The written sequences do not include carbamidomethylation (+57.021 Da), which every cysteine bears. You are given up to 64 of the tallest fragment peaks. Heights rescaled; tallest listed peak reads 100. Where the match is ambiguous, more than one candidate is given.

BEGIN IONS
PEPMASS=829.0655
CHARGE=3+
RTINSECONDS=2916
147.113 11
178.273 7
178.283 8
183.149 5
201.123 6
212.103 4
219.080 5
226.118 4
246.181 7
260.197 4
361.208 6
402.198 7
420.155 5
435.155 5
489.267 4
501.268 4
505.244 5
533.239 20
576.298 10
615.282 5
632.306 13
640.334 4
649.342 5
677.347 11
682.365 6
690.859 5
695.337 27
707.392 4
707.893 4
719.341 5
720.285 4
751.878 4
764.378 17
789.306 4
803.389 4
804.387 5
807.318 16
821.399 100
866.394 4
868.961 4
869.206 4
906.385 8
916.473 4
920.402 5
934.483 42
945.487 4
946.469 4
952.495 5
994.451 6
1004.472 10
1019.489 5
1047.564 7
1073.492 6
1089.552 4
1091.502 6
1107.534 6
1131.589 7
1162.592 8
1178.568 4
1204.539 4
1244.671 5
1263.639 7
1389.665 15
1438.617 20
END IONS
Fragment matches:
ion	m/z
y1 +K	147.113
y2 +V	246.181
y3 +D	361.208
y4 +Q	489.267
y5 +S	576.298
y6 +T	677.347
y7 +S	764.378
y8 +G	821.399
y9 +L	934.483
y10 +I	1047.564
y11 +D	1162.592
y12 +T	1263.639
b2 +MS	219.080
b4 +SN	420.155
b5 +I	533.239
b6 +V	632.306
b7 +S	719.341
b10 +N[+0.9840]GI	1004.472
b11 +S	1091.502
b14 +MTD	1438.617
y8-H2O	803.389
y8-H2O++	402.198
y9-H2O	916.473
b6-NH3	615.282
b11-H2O	1073.492
b12-H2O	1204.539
a5	505.244
int(IS)	201.123
int(SMTD)	435.155
Assignment: MSSNIVSN[+0.9840]GISMTDILGSTSQDVK [95%]
Mods: deamidation on N8 | Calculated mass: 2484.1724 Da | Share of listed intensity explained: 63% | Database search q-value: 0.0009 | Protein: Homeobox protein SIX4 (SIX4, Q9UIU6) | Taxon: Homo sapiens | Measured neutral mass: 2484.175 Da | Order taken from the database: M1-S2, S3-N4, N8-I10

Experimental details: Organisms in this study: Homo sapiens and Mus musculus. The sample: genotype: JMJD5 catalytically dead mutant. The digesting enzyme was trypsin. Instrument: Orbitrap Fusion Lumos; fragmentation: HCD.